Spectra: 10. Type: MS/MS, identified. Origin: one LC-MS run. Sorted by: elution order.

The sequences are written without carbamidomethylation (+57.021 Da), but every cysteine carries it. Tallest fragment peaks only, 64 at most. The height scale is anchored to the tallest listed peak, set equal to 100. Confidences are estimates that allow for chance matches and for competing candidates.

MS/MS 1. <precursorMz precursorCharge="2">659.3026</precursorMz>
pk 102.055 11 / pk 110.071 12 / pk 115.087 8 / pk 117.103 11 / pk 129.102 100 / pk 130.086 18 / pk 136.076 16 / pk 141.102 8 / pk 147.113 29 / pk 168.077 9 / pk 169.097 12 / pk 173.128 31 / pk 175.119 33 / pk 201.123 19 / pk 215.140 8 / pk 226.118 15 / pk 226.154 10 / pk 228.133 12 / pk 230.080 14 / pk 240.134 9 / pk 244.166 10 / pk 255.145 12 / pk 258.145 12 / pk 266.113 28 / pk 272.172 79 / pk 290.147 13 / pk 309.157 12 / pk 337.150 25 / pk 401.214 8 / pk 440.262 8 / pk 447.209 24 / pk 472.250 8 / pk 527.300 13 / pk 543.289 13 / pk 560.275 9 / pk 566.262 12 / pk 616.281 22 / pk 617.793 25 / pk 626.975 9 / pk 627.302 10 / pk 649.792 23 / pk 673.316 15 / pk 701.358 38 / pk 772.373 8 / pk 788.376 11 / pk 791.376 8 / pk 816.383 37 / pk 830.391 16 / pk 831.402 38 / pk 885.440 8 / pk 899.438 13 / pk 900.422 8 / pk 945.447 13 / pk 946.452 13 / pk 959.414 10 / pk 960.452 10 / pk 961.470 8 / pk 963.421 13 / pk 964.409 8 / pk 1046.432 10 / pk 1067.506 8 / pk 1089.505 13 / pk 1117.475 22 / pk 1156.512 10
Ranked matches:
* TVASSDDDSPPAR 90%
Monoisotopic mass: 1316.5844 Da | Observed mass: 1316.591 Da
Peaks accounted for:
175.119 y1+
440.262 y4+
959.414 y9+
1046.432 y10+
1117.475 y11+
201.123 b2+
173.128 a2+
244.166 a3+
Probable co-eluting peptide: QGPAM[+15.9949]DGTAAEPR/2 at m/z 658.80, with y2+ 272.172, y3+ 401.214, y4+ 472.250, y5+ 543.289, y7+ 701.358, y8+ 816.383, y9+ 963.421

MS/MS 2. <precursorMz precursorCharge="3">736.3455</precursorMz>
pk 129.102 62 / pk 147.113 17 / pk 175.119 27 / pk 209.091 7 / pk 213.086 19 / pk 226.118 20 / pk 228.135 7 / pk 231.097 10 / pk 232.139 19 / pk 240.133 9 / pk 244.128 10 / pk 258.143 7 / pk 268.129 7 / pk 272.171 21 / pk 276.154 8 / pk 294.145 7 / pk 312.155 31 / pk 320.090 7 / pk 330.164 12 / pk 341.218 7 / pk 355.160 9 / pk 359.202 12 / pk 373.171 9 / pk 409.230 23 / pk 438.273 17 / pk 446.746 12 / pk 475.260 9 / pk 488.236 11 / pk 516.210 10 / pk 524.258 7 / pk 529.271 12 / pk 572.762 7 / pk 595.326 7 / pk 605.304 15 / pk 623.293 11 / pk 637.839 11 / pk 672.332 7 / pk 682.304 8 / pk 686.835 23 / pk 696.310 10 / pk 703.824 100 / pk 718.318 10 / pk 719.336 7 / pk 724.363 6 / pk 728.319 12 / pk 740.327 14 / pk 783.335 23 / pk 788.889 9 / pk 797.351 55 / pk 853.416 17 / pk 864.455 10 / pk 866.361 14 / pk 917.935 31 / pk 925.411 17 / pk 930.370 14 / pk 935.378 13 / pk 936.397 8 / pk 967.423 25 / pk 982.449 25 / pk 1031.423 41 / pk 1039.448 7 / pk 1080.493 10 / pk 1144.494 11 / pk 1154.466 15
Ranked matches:
* DKEEEEEERPGTSPPPAPGR 90%
Monoisotopic mass: 2206.0138 Da | Observed mass: 2206.015 Da
Peaks accounted for:
175.119 y1+
232.139 y2+
595.326 y12++
724.363 y14++
788.889 y15++
853.416 y16++
917.935 y17++
982.449 y18++
244.128 b2+
373.171 b3+
226.118 b2-H2O+
355.160 b3-H2O+

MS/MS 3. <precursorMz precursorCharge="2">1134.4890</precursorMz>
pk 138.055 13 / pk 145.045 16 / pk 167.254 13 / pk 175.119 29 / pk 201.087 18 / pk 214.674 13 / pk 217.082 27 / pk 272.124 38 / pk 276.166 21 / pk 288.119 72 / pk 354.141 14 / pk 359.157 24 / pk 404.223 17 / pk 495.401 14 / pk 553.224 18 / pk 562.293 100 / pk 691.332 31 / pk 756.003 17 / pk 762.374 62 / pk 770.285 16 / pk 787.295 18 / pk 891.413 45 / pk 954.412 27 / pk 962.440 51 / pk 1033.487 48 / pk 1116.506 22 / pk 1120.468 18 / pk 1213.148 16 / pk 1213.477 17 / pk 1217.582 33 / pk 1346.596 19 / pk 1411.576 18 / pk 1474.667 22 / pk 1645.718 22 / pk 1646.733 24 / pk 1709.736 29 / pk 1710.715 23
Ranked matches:
* SEAAEAGNGAETM[+15.9949]AAEAESAQTR 99%
Monoisotopic mass: 2266.9608 Da | Observed mass: 2266.963 Da
Peaks accounted for:
175.119 y1+
276.166 y2+
404.223 y3+
562.293 y5+
691.332 y6+
762.374 y7+
891.413 y8+
962.440 y9+
1033.487 y10+
1709.736 y17+
217.082 b2+
288.119 b3+
359.157 b4+
1474.667 y15-CH4SO+
770.285 b9-NH3+
201.087 EA internal
272.124 EAA internal

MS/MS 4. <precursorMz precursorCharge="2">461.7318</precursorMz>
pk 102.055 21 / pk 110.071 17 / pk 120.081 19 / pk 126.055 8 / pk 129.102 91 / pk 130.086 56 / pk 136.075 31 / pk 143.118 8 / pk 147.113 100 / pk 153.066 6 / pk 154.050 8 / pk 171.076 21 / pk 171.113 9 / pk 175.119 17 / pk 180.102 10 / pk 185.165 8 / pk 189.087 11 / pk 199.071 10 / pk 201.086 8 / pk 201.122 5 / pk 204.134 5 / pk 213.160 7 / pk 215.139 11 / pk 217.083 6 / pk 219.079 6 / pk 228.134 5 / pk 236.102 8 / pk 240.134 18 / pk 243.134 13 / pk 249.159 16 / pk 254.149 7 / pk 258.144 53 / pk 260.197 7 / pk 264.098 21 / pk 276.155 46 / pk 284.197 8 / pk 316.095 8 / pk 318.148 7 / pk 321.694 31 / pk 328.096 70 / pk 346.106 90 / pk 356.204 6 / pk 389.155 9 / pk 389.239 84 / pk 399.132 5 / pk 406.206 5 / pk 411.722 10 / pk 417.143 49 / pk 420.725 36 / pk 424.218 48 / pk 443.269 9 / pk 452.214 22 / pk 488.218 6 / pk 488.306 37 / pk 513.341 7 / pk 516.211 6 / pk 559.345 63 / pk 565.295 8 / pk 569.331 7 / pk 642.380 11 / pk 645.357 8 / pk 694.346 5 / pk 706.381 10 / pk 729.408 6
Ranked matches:
* ESM[+15.9949]AVLEK 99%
Monoisotopic mass: 921.4477 Da | Observed mass: 921.449 Da
Peaks accounted for:
147.113 y1+
276.155 y2+
389.239 y3+
488.306 y4+
559.345 y5+
706.381 y6+
217.083 b2+
129.102 y1-H2O+
130.086 y1-NH3+
258.144 y2-H2O+
642.380 y6-CH4SO+
729.408 y7-CH4SO+
199.071 b2-H2O+
346.106 b3-H2O+
417.143 b4-H2O+
516.211 b5-H2O+
102.055 a1+
189.087 a2+
143.118 AV-CO internal
171.113 AV internal
185.165 VL-CO internal
213.160 VL internal
215.139 LE-CO internal
219.079 M[+15.9949]A internal
243.134 LE internal
284.197 AVL internal
318.148 M[+15.9949]AV internal

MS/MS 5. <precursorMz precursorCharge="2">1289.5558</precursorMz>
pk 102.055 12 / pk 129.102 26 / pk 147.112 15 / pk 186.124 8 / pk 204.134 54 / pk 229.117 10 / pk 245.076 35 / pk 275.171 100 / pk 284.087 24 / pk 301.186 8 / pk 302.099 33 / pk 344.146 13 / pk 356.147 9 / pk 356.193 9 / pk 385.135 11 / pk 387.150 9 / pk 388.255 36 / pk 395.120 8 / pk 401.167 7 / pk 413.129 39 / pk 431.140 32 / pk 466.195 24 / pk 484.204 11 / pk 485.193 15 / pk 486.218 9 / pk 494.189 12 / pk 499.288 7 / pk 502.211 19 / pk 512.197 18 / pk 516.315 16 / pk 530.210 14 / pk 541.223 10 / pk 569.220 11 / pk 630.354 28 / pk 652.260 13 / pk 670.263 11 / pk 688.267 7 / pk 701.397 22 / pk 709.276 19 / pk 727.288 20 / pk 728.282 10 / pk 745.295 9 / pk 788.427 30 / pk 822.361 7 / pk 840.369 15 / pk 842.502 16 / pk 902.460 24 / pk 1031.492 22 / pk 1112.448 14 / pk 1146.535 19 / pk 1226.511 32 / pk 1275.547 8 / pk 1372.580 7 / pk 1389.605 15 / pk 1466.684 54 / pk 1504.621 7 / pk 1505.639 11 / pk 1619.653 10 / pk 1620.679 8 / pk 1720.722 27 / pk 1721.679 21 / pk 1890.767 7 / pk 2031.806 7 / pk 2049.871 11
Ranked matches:
* EGDEVGTGITDDNEDENSANQIAGK 99%
Monoisotopic mass: 2577.0950 Da | Observed mass: 2577.097 Da
Peaks accounted for:
147.112 y1+
204.134 y2+
275.171 y3+
388.255 y4+
516.315 y5+
630.354 y6+
701.397 y7+
788.427 y8+
902.460 y9+
1031.492 y10+
1146.535 y11+
1389.605 y13+
1504.621 y14+
1619.653 y15+
1720.722 y16+
302.099 b3+
431.140 b4+
530.210 b5+
688.267 b7+
745.295 b8+
129.102 y1-H2O+
186.124 y2-H2O+
499.288 y5-NH3+
1372.580 y13-NH3+
284.087 b3-H2O+
413.129 b4-H2O+
512.197 b5-H2O+
569.220 b6-H2O+
670.263 b7-H2O+
727.288 b8-H2O+
840.369 b9-H2O+
102.055 a1+
502.211 a5+
229.117 EV internal
245.076 DE internal
344.146 DEV internal
356.193 NQI internal
401.167 GDEV internal

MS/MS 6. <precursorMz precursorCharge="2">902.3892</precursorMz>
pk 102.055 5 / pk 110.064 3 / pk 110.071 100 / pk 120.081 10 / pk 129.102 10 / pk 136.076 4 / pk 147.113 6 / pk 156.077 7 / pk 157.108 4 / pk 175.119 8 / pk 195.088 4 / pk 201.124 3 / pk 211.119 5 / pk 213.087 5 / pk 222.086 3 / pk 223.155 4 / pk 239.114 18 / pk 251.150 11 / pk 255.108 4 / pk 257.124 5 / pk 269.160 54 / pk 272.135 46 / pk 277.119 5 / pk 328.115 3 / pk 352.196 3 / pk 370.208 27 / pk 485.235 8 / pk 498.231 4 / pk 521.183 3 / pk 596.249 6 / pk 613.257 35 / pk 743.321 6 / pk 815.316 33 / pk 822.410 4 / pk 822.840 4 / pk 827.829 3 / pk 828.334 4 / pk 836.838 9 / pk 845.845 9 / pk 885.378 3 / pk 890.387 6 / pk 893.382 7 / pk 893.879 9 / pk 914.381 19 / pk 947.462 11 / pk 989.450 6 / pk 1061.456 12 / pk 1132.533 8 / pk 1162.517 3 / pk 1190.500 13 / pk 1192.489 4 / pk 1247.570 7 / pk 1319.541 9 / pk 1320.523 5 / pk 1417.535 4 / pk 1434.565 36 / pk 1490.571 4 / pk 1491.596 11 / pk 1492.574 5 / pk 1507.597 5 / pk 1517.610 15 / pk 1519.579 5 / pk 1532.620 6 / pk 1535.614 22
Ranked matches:
* RDPEDSDVFEEDTHL 99%
Monoisotopic mass: 1802.7595 Da | Observed mass: 1802.764 Da
Peaks accounted for:
269.160 y2+
370.208 y3+
485.235 y4+
743.321 y6+
890.387 y7+
989.450 y8+
272.135 b2+
498.231 b4+
613.257 b5+
815.316 b7+
914.381 b8+
1061.456 b9+
1190.500 b10+
1319.541 b11+
1434.565 b12+
1535.614 b13+
836.838 b14++
251.150 y2-H2O+
352.196 y3-H2O+
255.108 b2-NH3+
1417.535 b12-NH3+
1517.610 b13-H2O+
827.829 b14-H2O++
893.382 prec-H2O++
893.879 prec-NH3++
211.119 TH-CO internal
213.087 DP internal
239.114 TH internal
277.119 FE internal
521.183 FEED internal
102.055 Imm-E
110.071 Imm-H
120.081 Imm-F
828.334 b14-H2O++ M+1

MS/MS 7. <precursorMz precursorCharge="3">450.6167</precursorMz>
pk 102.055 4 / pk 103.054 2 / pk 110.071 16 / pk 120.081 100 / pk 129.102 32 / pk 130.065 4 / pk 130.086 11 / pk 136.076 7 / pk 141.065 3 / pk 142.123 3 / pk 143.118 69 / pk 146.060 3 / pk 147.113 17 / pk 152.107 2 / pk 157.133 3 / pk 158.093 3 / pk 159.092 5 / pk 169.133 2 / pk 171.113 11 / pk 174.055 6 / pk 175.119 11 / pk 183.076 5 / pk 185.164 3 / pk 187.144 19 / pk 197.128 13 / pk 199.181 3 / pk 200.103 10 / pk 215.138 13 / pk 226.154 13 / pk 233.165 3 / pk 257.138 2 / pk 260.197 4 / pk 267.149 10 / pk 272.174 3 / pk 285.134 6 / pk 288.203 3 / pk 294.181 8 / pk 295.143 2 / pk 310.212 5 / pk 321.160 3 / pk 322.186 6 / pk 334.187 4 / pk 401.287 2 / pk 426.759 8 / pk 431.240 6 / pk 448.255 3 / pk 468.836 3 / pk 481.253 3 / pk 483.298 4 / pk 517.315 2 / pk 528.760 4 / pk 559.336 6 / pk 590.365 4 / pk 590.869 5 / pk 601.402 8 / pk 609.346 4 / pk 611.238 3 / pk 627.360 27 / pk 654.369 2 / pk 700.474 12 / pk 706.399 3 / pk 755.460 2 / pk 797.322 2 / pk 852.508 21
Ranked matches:
* GILTLPKPVHFK 99%
Monoisotopic mass: 1348.8231 Da | Observed mass: 1348.828 Da
Peaks accounted for:
147.113 y1+
294.181 y2+
431.240 y3+
627.360 y5+
755.460 y6+
852.508 y7+
426.759 y7++
483.298 y8++
590.365 y10++
171.113 b2+
129.102 y1-H2O+
130.086 y1-NH3+
143.118 a2+
169.133 PV-CO internal
187.144 LT-CO internal
197.128 PV internal
215.138 LT internal
226.154 PK internal
257.138 HF-CO internal
285.134 HF internal
334.187 PVH internal
481.253 PVHF internal
559.336 PKPVH internal
706.399 PKPVHF internal
110.071 Imm-H
120.081 Imm-F
590.869 y10++ M+1

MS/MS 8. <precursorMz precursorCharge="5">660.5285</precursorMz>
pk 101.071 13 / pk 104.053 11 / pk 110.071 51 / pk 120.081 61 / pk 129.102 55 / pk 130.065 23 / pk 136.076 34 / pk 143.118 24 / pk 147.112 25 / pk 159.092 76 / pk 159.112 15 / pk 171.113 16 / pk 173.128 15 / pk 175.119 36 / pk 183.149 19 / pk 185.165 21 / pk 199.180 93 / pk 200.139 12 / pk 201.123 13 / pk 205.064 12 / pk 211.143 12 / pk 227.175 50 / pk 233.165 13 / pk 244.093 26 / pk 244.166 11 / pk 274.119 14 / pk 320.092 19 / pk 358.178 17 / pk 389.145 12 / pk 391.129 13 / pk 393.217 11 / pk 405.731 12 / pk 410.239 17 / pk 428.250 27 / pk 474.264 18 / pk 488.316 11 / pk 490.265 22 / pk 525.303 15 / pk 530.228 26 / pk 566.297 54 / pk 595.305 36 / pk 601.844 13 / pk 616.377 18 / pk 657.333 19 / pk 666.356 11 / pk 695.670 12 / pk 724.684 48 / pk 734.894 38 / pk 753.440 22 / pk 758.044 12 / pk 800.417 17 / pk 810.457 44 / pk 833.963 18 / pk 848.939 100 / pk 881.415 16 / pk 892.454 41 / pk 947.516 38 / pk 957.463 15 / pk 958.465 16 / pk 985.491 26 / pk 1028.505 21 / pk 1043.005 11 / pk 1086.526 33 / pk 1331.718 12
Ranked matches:
* LLSNPLM[+15.9949]GDAVSDWSPMHEAAIHGHQLSLR 99%
Monoisotopic mass: 3297.6023 Da | Observed mass: 3297.606 Da
Peaks accounted for:
175.119 y1+
488.316 y4+
616.377 y5+
753.440 y6+
810.457 y7+
405.731 y7++
947.516 y8+
474.264 y8++
601.844 y11++
1331.718 y12+
666.356 y12++
734.894 y13++
490.265 y13+++
800.417 y14++
848.939 y15++
566.297 y15+++
892.454 y16++
595.305 y16+++
985.491 y17++
657.333 y17+++
1043.005 y18++
695.670 y18+++
1086.526 y19++
724.684 y19+++
227.175 b2+
428.250 b4+
525.303 b5+
957.463 b9+
1028.505 b10+
410.239 b4-H2O+
199.180 a2+
143.118 AV-CO internal
171.113 AV internal
173.128 LS-CO internal
183.149 PL-CO internal
201.123 LS internal
205.064 M[+15.9949]G internal
211.143 PL internal
244.093 GDA internal
274.119 WS internal
320.092 M[+15.9949]GD internal
358.178 PLM[+15.9949] internal
389.145 SDW internal
391.129 M[+15.9949]GDA internal
530.228 PLM[+15.9949]GD internal
101.071 Imm-Q
104.053 Imm-M
110.071 Imm-H
159.092 Imm-W
958.465 b9+ M+1

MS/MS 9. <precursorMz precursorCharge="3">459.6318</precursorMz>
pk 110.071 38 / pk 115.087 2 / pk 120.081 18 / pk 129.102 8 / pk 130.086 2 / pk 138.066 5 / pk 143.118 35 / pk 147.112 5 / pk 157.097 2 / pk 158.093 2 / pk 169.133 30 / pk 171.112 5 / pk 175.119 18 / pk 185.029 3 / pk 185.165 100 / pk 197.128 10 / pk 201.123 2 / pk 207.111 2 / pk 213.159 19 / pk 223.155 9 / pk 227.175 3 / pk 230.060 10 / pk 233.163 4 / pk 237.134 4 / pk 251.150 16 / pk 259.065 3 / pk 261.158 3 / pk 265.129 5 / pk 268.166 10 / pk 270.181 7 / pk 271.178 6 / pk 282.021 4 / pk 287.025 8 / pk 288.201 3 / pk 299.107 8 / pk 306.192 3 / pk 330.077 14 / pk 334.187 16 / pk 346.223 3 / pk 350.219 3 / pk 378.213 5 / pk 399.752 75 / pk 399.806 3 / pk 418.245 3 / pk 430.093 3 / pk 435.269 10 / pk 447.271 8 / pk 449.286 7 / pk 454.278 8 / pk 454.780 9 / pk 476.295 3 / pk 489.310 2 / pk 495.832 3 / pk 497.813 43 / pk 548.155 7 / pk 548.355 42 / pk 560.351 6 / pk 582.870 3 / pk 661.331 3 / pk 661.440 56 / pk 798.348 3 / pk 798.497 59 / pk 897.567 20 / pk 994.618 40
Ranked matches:
* LVGLPVHLLFLR 99%
Monoisotopic mass: 1375.8704 Da | Observed mass: 1375.874 Da
Peaks accounted for:
175.119 y1+
288.201 y2+
435.269 y3+
548.355 y4+
661.440 y5+
798.497 y6+
399.752 y6++
897.567 y7+
449.286 y7++
994.618 y8+
497.813 y8++
582.870 y10++
213.159 b2+
270.181 b3+
158.093 y1-NH3+
271.178 y2-NH3+
418.245 y3-NH3+
185.165 a2+
129.102 VG-CO internal
143.118 GL-CO internal
157.097 VG internal
169.133 PV-CO internal
171.112 GL internal
197.128 PV internal
223.155 HL-CO internal
227.175 LL internal
233.163 LF-CO internal
237.134 VH internal
251.150 HL internal
261.158 LF internal
268.166 GLP internal
334.187 PVH internal
350.219 VHL internal
447.271 LPVH internal
560.351 PVHLL internal
110.071 Imm-H
120.081 Imm-F

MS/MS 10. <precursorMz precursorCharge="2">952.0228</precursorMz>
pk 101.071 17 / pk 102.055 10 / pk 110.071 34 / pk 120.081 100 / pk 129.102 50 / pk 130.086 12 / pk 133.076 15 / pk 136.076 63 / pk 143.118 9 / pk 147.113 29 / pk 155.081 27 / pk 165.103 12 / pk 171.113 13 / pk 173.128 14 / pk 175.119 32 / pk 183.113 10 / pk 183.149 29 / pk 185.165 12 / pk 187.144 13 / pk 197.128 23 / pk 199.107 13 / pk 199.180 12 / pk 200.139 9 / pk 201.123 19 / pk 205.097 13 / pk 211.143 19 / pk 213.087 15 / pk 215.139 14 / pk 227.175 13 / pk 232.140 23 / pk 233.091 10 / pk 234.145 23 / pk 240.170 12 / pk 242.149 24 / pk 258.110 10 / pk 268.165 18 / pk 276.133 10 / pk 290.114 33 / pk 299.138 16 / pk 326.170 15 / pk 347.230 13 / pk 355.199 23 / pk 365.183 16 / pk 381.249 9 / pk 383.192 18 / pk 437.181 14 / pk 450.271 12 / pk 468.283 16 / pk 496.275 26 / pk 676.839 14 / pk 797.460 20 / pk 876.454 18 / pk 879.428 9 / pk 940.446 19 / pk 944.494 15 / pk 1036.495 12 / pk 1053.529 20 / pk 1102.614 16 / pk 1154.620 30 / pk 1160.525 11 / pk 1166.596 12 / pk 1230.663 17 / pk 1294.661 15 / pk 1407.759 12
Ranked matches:
* LDGPILQILFM[+15.9949]NNAISK 99%
Monoisotopic mass: 1902.0285 Da | Observed mass: 1902.031 Da
Peaks accounted for:
147.113 y1+
234.145 y2+
347.230 y3+
940.446 y8+
1053.529 y9+
1294.661 y11+
1407.759 y12+
383.192 b4+
496.275 b5+
129.102 y1-H2O+
130.086 y1-NH3+
876.454 y8-CH4SO+
1036.495 y9-NH3+
365.183 b4-H2O+
201.123 a2+
355.199 a4+
468.283 a5+
268.165 GPI internal
381.249 GPIL internal
101.071 Imm-Q
120.081 Imm-F

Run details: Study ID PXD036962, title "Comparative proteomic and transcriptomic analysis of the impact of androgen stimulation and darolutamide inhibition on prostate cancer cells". The sample was obtained from Homo sapiens. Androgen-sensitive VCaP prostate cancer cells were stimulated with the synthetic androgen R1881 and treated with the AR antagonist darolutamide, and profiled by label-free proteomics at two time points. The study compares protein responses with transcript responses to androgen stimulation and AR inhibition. Recorded for this sample: strain: VCaP; material: prostate cancer cell line. The proteins had been digested by trypsin. The measurements used Q Exactive Plus as the mass spectrometer and HCD for fragmentation.